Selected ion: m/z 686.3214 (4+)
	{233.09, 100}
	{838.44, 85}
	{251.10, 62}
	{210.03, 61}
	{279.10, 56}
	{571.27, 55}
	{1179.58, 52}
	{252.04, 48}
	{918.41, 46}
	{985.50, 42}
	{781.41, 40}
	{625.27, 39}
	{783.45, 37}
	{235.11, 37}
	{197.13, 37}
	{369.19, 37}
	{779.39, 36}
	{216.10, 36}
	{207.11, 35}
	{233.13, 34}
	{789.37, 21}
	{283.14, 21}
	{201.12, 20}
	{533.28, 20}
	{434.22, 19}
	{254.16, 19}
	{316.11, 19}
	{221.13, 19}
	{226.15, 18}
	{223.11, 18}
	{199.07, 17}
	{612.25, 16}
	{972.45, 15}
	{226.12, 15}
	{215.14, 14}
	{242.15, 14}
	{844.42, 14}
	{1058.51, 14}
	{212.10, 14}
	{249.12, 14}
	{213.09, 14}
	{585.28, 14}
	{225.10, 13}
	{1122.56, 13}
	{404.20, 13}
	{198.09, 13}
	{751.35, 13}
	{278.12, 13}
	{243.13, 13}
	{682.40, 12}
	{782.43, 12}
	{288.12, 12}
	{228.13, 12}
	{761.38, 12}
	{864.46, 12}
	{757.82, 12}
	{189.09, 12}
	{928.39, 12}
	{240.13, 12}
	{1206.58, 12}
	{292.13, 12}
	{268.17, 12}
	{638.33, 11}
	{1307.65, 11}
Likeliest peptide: YDFTTGEELESYKGHFGPIHC(+57.02)VR
Certainty: high
Mods: carbamidomethylation on C21
Share of listed intensity explained: 31%
Cleavages seen: 9 of 22
Neutral mass: 2741.256 Da
Stretches of unproven order: Y1-D2, F3-E10, S11-K13, P18-I19, C21-R23
Assigned peaks: [(251.10, "a2"), (268.17, "internal GPI"), (279.10, "b2"), (288.12, "internal TGE"), (316.11, "internal GEE"), (434.22, "y3"), (571.27, "y4"), (779.39, "y13 2+"), (781.41, "y6"), (838.44, "y7"), (985.50, "y8"), (1122.56, "y9"), (1179.58, "y10")]

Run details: Derived from Xenopus laevis. Sample details: material: oocyte lysate, cross-linked, size-exclusion void-volume fractions; time: stage II oocyte. The digesting enzyme was trypsin. Recorded on Q Exactive.